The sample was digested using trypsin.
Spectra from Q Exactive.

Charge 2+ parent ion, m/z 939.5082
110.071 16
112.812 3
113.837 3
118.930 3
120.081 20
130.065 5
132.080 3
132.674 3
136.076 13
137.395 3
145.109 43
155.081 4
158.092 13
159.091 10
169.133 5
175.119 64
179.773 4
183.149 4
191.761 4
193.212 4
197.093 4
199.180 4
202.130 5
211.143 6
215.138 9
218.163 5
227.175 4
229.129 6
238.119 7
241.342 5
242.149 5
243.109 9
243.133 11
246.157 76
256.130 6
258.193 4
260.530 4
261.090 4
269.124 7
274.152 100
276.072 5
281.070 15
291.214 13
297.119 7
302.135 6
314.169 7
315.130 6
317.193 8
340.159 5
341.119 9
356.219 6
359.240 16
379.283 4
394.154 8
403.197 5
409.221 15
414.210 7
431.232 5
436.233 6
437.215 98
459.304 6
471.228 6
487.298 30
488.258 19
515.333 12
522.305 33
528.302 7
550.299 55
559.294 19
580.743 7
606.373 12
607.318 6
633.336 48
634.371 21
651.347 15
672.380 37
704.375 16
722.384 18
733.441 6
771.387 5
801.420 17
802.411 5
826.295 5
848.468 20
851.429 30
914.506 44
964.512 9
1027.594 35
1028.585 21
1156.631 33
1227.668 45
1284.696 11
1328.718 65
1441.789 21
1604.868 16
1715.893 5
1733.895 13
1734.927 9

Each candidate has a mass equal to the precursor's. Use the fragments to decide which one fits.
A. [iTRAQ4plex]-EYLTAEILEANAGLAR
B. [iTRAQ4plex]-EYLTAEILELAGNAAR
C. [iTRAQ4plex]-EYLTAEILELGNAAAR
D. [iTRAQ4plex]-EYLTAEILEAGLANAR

B
A count of matched b and y ions gives 20 for A, 22 for B, 20 for C and 19 for D.

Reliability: very high
Assigned peaks:
- 274.152: b1
- 437.215: b2
- 246.157: y2
- 1328.718: y13
- 175.119: y1
- 550.299: b3
- 633.336: b4-H2O
- 1227.668: y12
- 914.506: y9
- 145.109: whole tag
- 672.380: y7
- 1027.594: y10
- 1156.631: y11
- 522.305: a3
- 851.429: b6
- 1441.789: y14
- 488.258: y5
- 559.294: y6
- 722.384: b5
- 801.420: y8
- 1604.868: y15
- 704.375: b5-H2O
- 409.221: a2
- 651.347: b4
- 158.092: y1-NH3
- 136.076: imm Y
- 243.133: int EI
- 243.109: int AGN
- 964.512: b7
- 215.138: int LT
- 317.193: y3
- 414.210: y4-NH3
- 314.169: int AEI
- 302.135: int TAE
- 356.219: int EIL
- 471.228: y5-NH3
- 229.129: y2-NH3
- 242.149: int LAG
- 431.232: y4
- 227.175: int IL
- 199.180: int IL-CO